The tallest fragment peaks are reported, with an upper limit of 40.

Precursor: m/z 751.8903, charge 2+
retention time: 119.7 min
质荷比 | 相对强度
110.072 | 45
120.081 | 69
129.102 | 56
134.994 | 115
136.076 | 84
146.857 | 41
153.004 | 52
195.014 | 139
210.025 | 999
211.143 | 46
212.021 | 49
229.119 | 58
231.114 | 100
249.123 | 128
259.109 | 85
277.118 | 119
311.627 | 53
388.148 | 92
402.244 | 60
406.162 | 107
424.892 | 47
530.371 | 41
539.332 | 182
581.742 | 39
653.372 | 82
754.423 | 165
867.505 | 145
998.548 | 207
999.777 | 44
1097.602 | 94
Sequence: EFEVMITNPGPLR (very strong, 99%)
Chemical formula: C67H107N17O20S
Theoretical neutral mass: 1501.7599 Da
Precursor mass error: +4.1 ppm
Explained intensity: 42%
Bonds covered: 7 of 12
From protein: Mitochondrial RNA binding complex 1 subunit (LtaPh_3327400, A0A640KWS6)
Protein positions: 163-175
Order not shown by the fragments: E1-F2, P9-R13
Peak assignments:
  120.08 Imm-F
  211.14 internal PL
  229.12 internal EV
  249.12 a2
  259.11 b2-H2O
  277.12 b2
  388.15 b3-H2O
  406.16 b3
  539.33 y5
  653.37 y6
  754.42 y7
  867.51 y8
  998.55 y9

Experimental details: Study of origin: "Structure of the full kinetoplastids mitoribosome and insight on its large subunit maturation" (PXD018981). Organisms in this study: Leishmania tarentolae and Trypanosoma cruzi cruzi. Cleaved with trypsin. The experiment used Q Exactive as its mass spectrometer.